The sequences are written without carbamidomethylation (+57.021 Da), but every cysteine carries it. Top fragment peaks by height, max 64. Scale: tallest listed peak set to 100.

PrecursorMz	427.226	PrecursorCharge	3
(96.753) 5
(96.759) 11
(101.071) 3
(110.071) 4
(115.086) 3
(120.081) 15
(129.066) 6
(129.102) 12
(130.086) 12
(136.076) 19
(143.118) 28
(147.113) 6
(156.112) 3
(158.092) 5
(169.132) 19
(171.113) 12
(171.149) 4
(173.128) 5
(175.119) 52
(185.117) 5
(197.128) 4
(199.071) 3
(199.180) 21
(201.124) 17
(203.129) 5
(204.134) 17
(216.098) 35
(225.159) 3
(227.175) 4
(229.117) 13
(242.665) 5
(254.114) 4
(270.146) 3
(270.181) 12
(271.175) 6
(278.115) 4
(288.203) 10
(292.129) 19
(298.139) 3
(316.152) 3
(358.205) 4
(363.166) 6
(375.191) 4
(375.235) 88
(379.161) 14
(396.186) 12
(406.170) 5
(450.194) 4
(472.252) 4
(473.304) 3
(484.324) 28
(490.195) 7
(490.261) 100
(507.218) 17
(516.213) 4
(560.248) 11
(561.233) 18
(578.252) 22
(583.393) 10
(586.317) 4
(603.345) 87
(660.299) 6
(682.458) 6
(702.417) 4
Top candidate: TNYQAVLDSIR (confidence 0.99)
Modified residues: none
Chemical formula: C55H90N16O19
Explained intensity: 71%
Cleavages seen: 9 of 10
From protein: ATP synthase subunit alpha (TRIADDRAFT_63713, B3RR48)
Position in protein: 418-428
Observed mass: 1278.656 Da
Stretches of unproven order: T1-N2
Labelled peaks:
* 101.07 = imm Q
* 136.08 = imm Y
* 143.12 = int AV-CO
* 158.09 = y1-NH3
* 171.11 = int AV
* 173.13 = int SI-CO
* 175.12 = y1
* 199.07 = b2-NH3
* 201.12 = int SI
* 216.10 = b2
* 229.12 = int LD
* 271.18 = y2-NH3
* 278.12 = int NY
* 288.20 = y2
* 292.13 = int YQ
* 298.14 = int LDS-H2O
* 316.15 = int LDS
* 358.21 = y3-NH3
* 363.17 = int YQA
* 375.24 = y3
* 379.16 = b3
* 406.17 = int NYQ
* 472.25 = y4-H2O
* 490.20 = b4-NH3
* 490.26 = y4
* 507.22 = b4
* 560.25 = b5-H2O
* 561.23 = b5-NH3
* 578.25 = b5
* 586.32 = y5-NH3
* 603.35 = y5
* 660.30 = b6-NH3
* 702.42 = y6

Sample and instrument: The biological material was derived from Trichoplax sp. H2. Sample details: material: whole animals. The protein sample was treated with trypsin for digestion. Fragmentation: HCD; instrument: Q Exactive.